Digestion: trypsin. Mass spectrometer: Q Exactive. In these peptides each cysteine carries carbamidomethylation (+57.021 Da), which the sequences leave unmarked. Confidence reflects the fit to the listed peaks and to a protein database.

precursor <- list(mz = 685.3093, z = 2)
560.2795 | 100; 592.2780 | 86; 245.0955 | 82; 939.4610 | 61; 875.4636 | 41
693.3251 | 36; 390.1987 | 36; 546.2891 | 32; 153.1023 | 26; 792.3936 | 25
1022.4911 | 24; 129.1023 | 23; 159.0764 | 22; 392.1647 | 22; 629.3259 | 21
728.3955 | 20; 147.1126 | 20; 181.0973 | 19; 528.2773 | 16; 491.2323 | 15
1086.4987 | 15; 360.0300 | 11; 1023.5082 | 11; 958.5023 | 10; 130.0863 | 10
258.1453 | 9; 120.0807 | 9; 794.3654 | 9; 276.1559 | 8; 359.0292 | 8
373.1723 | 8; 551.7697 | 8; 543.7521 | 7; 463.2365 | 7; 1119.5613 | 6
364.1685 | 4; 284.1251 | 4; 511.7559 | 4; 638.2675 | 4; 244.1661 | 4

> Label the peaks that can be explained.
120.0807: immonium F
129.1023: y1-H2O
130.0863: y1-NH3
147.1126: y1
159.0764: a2
245.0955: int(PM(ox))
258.1453: y2-H2O
276.1559: y2
284.1251: b3
373.1723: y3-NH3
390.1987: y3
392.1647: int(PM(ox)F)
491.2323: int(PM(ox)FV)
511.7559: y9-CH4SO^2
528.2773: y5-H2O
543.7521: y9^2
546.2891: y5
560.2795: y10-CH4SO^2
592.2780: y10^2
629.3259: y6-CH4SO
638.2675: int(PM(ox)FVM(ox))
693.3251: y6
728.3955: y7-CH4SO
792.3936: y7
875.4636: y8-CH4SO
939.4610: y8
1086.4987: y9

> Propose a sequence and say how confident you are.
DAPM(ox)FVM(ox)GVNEK, probability 0.99

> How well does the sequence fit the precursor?
Taking 685.3100 as the calculated m/z, the error equals -1.0 ppm.

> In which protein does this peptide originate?
Glyceraldehyde-3-phosphate dehydrogenase (LOC101249641, A0A3Q7G9D1), residues 129 to 140; number of other genes with the same peptide: 1.

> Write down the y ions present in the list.
y1, y2, y3, y5, y6, y7, y8, y9 and y10.